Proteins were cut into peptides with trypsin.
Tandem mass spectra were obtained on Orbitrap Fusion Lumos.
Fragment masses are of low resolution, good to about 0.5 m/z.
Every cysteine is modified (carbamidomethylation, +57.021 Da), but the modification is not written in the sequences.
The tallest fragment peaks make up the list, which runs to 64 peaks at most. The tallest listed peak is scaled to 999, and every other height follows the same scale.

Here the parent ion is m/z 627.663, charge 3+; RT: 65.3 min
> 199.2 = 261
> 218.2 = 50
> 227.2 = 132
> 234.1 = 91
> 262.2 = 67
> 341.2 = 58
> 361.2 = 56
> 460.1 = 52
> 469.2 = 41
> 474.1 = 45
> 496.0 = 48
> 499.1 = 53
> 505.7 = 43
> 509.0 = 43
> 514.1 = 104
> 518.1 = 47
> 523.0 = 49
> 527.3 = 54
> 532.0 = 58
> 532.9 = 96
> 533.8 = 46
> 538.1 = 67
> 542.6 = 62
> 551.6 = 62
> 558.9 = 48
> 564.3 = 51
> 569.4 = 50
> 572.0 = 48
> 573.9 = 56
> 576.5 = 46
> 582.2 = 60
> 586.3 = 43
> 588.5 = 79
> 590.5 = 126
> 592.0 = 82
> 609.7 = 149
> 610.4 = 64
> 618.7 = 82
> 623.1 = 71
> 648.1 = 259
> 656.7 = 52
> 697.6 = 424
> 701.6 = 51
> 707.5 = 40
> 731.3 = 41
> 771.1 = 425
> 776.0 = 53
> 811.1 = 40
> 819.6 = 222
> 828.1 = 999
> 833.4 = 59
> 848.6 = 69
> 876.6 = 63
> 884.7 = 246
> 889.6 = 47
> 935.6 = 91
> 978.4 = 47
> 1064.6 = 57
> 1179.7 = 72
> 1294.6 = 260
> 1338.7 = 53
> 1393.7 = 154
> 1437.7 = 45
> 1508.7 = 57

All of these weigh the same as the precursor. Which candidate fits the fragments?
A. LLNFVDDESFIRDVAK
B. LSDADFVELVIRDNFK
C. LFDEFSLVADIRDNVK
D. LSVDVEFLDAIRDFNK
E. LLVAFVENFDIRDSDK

Select A (LLNFVDDESFIRDVAK). Count of matched b and y ions: 18 for A, 3 for B, 4 for C, 6 for D and 5 for E.

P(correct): 0.99
Ion assignments: 828.1 = y_14^2+, 771.1 = y_13^2+, 697.6 = y_12^2+, 199.2 = a_2, 1294.6 = y_11, 648.1 = y_11^2+, 884.7 = y_15^2+, 1393.7 = y_12, 227.2 = b_2, 590.5 = y_10^2+, 532.9 = y_9^2+, 935.6 = y_8, 588.5 = y_5, 1179.7 = y_10, 848.6 = y_7, 341.2 = b_3, 1064.6 = y_9, 701.6 = y_6, 218.2 = y_2, 569.4 = b_5-H2O